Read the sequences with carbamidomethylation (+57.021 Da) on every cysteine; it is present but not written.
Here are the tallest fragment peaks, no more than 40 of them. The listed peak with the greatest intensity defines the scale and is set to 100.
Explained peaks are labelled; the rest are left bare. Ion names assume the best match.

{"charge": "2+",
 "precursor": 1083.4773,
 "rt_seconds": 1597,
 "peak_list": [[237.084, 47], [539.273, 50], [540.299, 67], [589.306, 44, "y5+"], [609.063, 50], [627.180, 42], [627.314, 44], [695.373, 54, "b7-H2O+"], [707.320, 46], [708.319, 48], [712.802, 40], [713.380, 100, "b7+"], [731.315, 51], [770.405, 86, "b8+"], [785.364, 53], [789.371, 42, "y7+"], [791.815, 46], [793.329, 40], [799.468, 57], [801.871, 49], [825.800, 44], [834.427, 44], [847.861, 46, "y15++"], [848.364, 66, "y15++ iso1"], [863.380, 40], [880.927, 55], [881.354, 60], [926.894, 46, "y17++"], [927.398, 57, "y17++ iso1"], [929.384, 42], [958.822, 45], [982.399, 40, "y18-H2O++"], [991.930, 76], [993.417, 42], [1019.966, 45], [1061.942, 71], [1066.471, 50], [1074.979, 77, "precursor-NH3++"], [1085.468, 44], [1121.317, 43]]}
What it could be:
#1 AIEASLQGCCSEAEAQQTGR (0.90)
Mods: only the fixed ones; Molecular formula: C84H140N28O35S2; Calculated mass: 2164.9477 Da; Mass error: -3.5 ppm; Intensity explained: 32%; Backbone bonds with an ion: 6 of 19; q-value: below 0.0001; Species: Homo sapiens; Measured neutral mass: 2164.940 Da

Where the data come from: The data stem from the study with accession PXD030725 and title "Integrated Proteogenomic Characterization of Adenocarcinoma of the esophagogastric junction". The analysed material came from Homo sapiens. Sample conditions: material: esophagogastric junction tissue. Peptides were generated by digestion with trypsin. Spectra were acquired on autoflex.